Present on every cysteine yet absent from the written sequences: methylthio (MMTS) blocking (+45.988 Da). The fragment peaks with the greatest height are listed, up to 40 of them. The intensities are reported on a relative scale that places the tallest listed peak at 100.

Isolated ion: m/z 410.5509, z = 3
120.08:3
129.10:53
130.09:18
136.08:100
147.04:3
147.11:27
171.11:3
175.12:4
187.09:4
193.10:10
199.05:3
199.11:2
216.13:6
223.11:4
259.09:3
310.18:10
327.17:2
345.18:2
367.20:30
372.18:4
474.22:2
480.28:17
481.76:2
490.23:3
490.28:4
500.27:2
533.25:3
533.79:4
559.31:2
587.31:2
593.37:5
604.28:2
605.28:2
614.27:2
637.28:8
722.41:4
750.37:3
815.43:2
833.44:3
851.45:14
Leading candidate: YSKEELLGYK 0.99
Modifications: none | Matched intensity: 88% | Cleavages seen: 9 of 9 | Protein match: MI domain-containing protein (AXG93_960s1220, A0A176VG49) | Position in protein: 104-113 | Precursor neutral mass: 1228.631 Da | Order not fixed by the main ion series: none
What each peak is: Imm-Y at 136.08 | y1-18 at 129.10 | y3 at 367.20 | y1 at 147.11 | y1-17 at 130.09 | y4 at 480.28 | y7 at 851.45 | y2 at 310.18 | b5 at 637.28 | internal-SK at 216.13 | y5 at 593.37 | y9(2+) at 533.79 | y8(2+) at 490.28 | y6 at 722.41 | a2 at 223.11 | internal-EEL at 372.18 | y7-18 at 833.44 | internal-EE at 259.09 | internal-LG at 171.11 | b6 at 750.37 | b4-18 at 490.23 | internal-SKEE at 474.22 | internal-SKE-18 at 327.17 | y8-17(2+) at 481.76 | internal-SKE at 345.18 | internal-KEEL at 500.27

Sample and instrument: Organism(s): Marchantia polymorpha. The protease used was trypsin. Spectra were recorded on Orbitrap Exploris 480 using HCD fragmentation.